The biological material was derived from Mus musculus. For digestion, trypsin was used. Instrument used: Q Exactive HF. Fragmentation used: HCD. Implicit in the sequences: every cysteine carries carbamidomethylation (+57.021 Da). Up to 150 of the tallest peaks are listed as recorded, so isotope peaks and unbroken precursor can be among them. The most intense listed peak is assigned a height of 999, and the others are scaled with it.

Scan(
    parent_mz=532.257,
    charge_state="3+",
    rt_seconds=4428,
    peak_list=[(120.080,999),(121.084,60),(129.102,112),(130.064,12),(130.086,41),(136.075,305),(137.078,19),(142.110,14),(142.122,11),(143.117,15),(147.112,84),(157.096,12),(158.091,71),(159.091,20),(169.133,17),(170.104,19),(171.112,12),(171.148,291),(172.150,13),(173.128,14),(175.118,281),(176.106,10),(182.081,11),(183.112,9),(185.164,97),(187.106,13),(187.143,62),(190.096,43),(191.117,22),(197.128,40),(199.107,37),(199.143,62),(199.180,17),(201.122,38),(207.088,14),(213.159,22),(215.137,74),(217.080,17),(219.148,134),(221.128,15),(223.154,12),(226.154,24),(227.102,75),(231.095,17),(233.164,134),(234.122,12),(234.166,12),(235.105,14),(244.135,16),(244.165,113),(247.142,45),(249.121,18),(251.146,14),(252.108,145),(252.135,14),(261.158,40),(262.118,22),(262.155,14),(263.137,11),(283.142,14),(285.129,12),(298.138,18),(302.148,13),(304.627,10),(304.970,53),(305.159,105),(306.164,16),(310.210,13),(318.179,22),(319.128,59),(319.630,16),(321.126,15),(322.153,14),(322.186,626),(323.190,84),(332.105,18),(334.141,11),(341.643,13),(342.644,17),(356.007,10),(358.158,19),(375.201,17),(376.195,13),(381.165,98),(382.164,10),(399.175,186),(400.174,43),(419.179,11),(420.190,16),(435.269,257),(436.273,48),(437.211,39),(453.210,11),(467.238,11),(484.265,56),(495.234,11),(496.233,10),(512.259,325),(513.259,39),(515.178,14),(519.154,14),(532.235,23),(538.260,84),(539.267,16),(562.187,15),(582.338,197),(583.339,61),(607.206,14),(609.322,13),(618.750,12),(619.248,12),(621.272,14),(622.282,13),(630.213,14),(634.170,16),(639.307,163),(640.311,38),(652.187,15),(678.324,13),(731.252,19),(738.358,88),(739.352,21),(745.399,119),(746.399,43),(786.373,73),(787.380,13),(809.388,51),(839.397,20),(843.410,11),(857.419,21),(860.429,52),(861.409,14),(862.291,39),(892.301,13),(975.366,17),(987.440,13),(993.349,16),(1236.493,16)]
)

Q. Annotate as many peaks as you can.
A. Imm-F (120.08), y2 (322.19), b4 (512.26), y1 (175.12), b3 (399.18), y5 (639.31), b2 (252.11), internal FL-CO (233.16), b5 2+ (305.16), b3-H2O (381.17), b6 (738.36), y2 isotope (323.19), y4 (538.26), internal PE (227.10), y6 (786.37), y1-NH3 (158.09), Imm-F isotope (121.08), a4 (484.27), b7 (809.39), internal FL (261.16), b4 isotope (513.26), y3 (437.21), y5 isotope (640.31), internal PE-CO (199.11), internal NF (262.12), y7 (857.42), y7-H2O (839.40), internal PEA (298.14), internal FT (249.12), internal TD (217.08), internal NFL (375.20), y3-NH3 (420.19), y4 isotope (539.27), internal FT-CO (221.13), y6 isotope (787.38), internal FL-CO isotope (234.17), internal NF-CO (234.12), b4-NH3 (495.23), b3-H2O isotope (382.16)

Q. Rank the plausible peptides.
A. HNFLPEAFTTDFR (0.99)

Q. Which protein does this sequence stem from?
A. ER degradation-enhancing alpha-mannosidase-like protein 3 (Edem3, Q2HXL6), residues 383 to 395.

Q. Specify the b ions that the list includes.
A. b2, b3, b4, b5, b6 and b7.

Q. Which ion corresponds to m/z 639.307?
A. The annotation at m/z 639.307 is y5, which stands for the last 5 residues (TTDFR), charge 1+.

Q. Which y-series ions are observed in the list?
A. y1, y2, y3, y4, y5, y6 and y7.